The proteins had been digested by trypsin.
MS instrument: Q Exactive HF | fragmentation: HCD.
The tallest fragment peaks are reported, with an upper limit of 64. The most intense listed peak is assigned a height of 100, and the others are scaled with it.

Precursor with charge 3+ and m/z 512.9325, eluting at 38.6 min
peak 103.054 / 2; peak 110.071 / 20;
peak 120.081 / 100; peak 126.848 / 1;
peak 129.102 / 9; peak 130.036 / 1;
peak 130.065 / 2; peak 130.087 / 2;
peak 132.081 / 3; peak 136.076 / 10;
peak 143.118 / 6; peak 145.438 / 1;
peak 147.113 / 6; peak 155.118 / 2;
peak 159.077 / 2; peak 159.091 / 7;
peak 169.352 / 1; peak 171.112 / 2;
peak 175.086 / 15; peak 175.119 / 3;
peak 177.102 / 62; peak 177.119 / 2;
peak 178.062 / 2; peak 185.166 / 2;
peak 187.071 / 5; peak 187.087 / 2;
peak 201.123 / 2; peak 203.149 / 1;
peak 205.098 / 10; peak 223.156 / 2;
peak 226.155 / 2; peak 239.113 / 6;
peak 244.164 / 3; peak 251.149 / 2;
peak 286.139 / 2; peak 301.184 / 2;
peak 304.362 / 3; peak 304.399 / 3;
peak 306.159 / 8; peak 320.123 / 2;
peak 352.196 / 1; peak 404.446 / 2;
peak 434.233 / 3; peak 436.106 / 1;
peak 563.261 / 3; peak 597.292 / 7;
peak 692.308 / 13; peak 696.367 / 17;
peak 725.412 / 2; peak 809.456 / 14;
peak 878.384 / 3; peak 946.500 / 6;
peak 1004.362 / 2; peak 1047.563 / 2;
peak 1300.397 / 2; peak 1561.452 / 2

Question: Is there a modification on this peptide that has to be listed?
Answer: No, nothing to report.

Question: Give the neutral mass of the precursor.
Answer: Mass (neutral) 1535.776 Da, computed as (m/z − 1.00728) × 3.

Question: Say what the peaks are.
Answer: imm H at 110.07; imm F at 120.08; imm Y at 136.08; internal AV-CO at 143.12; internal AS at 159.08; internal AV at 171.11; y1 at 175.12; a2 at 177.10; internal DA at 187.07; b2-H2O at 187.09; internal VT at 201.12; b2 at 205.10; internal HI-CO at 223.16; internal TH at 239.11; internal HI at 251.15; internal DAV at 286.14; b3 at 320.12; internal THI at 352.20; y4 at 434.23; y5 at 597.29; y6 at 696.37; y7 at 809.46; y8 at 946.50; y9 at 1047.56

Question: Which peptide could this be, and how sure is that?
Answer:
1. GFDAVTHIVYASTR: confident, 99%